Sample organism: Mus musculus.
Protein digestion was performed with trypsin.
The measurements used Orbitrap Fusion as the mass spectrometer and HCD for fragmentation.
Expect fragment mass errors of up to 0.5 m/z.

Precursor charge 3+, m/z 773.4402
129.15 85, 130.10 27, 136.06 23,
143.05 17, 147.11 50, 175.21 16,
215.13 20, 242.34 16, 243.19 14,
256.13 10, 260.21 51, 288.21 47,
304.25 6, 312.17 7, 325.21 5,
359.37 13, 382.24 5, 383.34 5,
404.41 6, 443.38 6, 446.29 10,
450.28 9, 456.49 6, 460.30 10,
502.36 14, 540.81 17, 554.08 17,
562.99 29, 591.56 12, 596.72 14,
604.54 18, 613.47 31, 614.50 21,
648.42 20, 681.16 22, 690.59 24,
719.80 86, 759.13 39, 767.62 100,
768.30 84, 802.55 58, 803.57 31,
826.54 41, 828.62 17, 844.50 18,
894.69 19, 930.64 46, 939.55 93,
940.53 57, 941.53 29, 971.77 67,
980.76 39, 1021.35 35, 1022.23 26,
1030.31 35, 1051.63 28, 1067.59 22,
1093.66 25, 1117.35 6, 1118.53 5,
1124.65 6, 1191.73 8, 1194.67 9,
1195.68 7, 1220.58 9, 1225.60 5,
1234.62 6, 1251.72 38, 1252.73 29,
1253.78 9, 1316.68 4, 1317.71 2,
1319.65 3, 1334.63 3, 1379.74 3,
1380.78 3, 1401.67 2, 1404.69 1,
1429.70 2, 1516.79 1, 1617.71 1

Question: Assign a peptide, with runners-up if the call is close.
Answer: EIIREQGLKGTYQGLTATVLK
Match probability: 99%

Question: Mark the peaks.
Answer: 129.15: y1-H2O, 136.06: imm. Y, 147.11: y1, 215.13: a2, 260.21: y2, 359.37: y3, 443.38: y4-NH3, 460.30: y4, 554.08: b10-H2O^2+ or y16-H2O^3+, 562.99: b10^2+, 596.72: b16^3+, 604.54: b11-H2O^2+, 613.47: b11^2+, 690.59: y13^2+, 759.13: b13^2+, 767.62: precursor-H2O^3+, 802.55: y8, 803.57: y8 M+1, 826.54: b7, 894.69: b16^2+, 930.64: y9, 939.55: b8, 940.53: b8 M+1, 971.77: b18-H2O^2+, 980.76: b18^2+, 1030.31: b19^2+, 1067.59: b9, 1093.66: y10, 1124.65: b10, 1194.67: y11, 1195.68: y11 M+1, 1225.60: b11, 1234.62: y12-NH3, 1251.72: y12, 1252.73: y12 M+1, 1379.74: y13, 1380.78: y13 M+1, 1516.79: b13

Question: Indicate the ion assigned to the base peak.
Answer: Assignment for m/z 767.62: precursor-H2O^3+, i.e. the whole peptide after loss of water.